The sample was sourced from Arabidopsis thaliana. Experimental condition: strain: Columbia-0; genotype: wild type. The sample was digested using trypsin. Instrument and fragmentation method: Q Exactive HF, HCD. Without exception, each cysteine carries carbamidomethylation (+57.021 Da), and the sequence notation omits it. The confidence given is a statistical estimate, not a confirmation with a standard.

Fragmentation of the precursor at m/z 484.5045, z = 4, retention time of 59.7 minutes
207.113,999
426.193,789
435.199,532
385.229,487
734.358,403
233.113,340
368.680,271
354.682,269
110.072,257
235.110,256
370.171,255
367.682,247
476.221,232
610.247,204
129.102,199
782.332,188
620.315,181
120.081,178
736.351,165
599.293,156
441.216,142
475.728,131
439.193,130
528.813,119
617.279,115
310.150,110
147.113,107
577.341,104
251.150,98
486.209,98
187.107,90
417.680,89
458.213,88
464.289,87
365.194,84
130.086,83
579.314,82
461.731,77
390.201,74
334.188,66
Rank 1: TAHEIDDPHVIKDFAVK (confidence 90%)
Mods: none | Formula: C87H135N23O27 | Calculated mass: 1933.9898 Da | Explained intensity: 26% | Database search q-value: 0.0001 | Measured neutral mass: 1933.989 Da
Peak identities:
mz,ion
147.113,y1
464.289,y4
579.314,y5
528.813,y9 2+
577.341,y10 2+
385.229,y10 3+
310.150,b3
439.193,b4
782.332,b7
129.102,y1-H2O
130.086,y1-NH3
334.188,internal PHV
110.072,immonium H
120.081,immonium F